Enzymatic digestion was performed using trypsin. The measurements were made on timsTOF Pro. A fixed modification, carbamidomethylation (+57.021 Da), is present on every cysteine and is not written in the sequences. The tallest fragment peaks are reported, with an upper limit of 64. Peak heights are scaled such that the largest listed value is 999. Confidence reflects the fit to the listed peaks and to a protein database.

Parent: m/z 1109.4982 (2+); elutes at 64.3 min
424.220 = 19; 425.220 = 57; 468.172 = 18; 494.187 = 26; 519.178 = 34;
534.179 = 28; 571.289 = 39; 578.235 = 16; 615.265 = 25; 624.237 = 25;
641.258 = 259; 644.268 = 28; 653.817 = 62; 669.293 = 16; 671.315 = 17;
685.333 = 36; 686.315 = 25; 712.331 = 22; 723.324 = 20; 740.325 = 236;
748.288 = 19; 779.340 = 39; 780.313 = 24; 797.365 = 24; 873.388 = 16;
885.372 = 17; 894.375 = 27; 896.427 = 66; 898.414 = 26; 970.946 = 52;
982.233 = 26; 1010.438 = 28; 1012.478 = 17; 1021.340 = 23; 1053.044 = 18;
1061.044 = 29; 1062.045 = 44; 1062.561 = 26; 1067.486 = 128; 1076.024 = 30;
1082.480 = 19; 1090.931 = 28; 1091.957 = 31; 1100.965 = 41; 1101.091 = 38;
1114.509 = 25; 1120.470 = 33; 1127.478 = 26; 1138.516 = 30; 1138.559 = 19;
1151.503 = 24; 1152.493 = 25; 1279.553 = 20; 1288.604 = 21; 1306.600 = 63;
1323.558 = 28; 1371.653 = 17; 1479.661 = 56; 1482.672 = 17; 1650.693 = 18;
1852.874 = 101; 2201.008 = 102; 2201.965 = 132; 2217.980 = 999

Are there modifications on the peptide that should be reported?
No, none.

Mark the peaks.
| m/z | ion |
|---|---|
| 424.220 | y4 |
| 571.289 | y5 |
| 685.333 | y6 |
| 896.427 | y8 |
| 1067.486 | y10 |
| 653.817 | y13²⁺ |
| 1852.874 | y18 |
| 494.187 | b4 |
| 641.258 | b5 |
| 740.325 | b6 |
| 1151.503 | b11 |
| 624.237 | b5-NH3 |
| 779.340 | b7-H2O |
| 780.313 | b7-NH3 |
| 712.331 | a6 |
| 2217.980 | p |

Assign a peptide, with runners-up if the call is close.
  DYSQFVGDPAAGNPNNFYGGK, probability 99%

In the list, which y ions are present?
y4, y5, y6, y8, y10, y13 and y18.